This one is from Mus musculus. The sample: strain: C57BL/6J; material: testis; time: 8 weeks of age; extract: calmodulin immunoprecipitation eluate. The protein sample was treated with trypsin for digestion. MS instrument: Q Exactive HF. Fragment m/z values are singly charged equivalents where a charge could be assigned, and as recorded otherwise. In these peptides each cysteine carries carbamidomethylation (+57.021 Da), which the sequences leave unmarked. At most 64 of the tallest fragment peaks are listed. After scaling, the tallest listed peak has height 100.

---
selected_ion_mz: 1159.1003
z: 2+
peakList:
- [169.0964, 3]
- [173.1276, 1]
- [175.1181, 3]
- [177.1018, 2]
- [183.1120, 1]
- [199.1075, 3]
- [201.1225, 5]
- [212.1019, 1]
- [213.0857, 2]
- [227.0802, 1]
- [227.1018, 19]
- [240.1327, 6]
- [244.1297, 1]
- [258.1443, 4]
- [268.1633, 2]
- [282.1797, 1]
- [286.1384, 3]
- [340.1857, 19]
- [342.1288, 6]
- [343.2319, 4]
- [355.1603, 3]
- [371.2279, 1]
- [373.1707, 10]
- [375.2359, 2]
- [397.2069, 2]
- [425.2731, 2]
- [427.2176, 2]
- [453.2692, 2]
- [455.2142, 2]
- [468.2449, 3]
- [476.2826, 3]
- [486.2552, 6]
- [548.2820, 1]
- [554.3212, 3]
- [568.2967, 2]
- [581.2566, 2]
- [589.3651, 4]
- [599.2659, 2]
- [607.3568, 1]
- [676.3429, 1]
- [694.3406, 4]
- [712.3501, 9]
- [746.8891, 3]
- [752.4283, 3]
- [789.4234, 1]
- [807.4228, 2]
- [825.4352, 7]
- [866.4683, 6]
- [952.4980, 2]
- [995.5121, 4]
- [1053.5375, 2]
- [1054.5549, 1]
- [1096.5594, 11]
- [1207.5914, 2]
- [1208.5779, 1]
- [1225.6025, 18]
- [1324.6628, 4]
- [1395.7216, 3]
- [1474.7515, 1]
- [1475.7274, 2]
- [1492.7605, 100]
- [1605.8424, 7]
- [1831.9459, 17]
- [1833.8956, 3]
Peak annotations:
y13	1492.76
internal PE	227.10
internal PEL	340.19
y10	1225.60
y16	1831.95
y9	1096.56
internal SGLD	373.17
b7	712.35
y14	1605.84
b8	825.44
y7	866.47
b5	486.26
internal DPE	342.13
b3-18	240.13
b2	201.12
b3	258.14
y8	995.51
y11	1324.66
b7-18	694.34
y5	589.37
a4	343.23
internal PE-28	199.11
y13(2+)	746.89
b5-18	468.24
internal GLD	286.14
y6	752.43
y4	476.28
internal PA	169.10
y1	175.12
internal DP	213.09
y3	375.24
y13-17	1475.73
y10-18	1207.59
internal LDPE	455.21
b8-18	807.42
internal PAVE	397.21
internal PAV	268.16
internal LPA	282.18
b2-18	183.11
y10-17	1208.58
b4	371.23
a2	173.13
y13-18	1474.75
Peptide: LSGLDPELPAVETENYLTSLR - 0.99
Modifications: none; Elemental formula: C102H165N25O36; Precursor mass error: +0.5 ppm; Intensity explained: 88%; Bonds covered: 16 of 20; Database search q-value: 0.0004; From protein: Ropporin-1-like protein (Ropn1l, Q9EQ00); Residues: 175-195; Organism: Mus musculus; Order taken from the database: L1-S2, P6-E7, P9-A10, S19-L20